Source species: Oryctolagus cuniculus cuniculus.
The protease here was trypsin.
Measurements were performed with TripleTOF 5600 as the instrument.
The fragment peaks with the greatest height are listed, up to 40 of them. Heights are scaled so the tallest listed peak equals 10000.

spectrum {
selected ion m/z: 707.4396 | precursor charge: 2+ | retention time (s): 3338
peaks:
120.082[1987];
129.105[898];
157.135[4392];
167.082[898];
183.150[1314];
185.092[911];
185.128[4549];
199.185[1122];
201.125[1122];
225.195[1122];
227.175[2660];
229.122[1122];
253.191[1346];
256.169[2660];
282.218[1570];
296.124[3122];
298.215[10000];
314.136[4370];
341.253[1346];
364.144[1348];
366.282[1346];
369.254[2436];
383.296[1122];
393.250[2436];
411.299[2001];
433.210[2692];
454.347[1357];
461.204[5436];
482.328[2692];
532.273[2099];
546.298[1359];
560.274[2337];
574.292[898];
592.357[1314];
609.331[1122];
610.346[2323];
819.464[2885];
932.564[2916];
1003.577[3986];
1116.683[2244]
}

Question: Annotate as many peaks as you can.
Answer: {"y3": 393.250, "y5": 609.331, "y7": 819.464, "y9": 1003.577, "y10": 1116.683, "b2": 185.128, "b3": 298.215, "b4": 411.299, "b5": 482.328, "a2": 157.135, "internal-PS-H2O": 167.082, "internal-PS": 185.092, "internal-II": 227.175, "internal-PSE-H2O": 296.124, "internal-PSE": 314.136, "internal-PSEF": 461.204, "internal-PSEFV": 560.274, "F immonium": 120.082}

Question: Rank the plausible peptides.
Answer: AIILALLPSEFVK (very strong)

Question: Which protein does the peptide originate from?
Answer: Tetratricopeptide repeat domain 39B (LOC100357811, G1U0A8), residues 402 to 414.

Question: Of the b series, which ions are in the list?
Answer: b2, b3, b4 and b5.

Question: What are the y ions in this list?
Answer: y3, y5, y7, y9 and y10.

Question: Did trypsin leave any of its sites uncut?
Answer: No missed cleavages.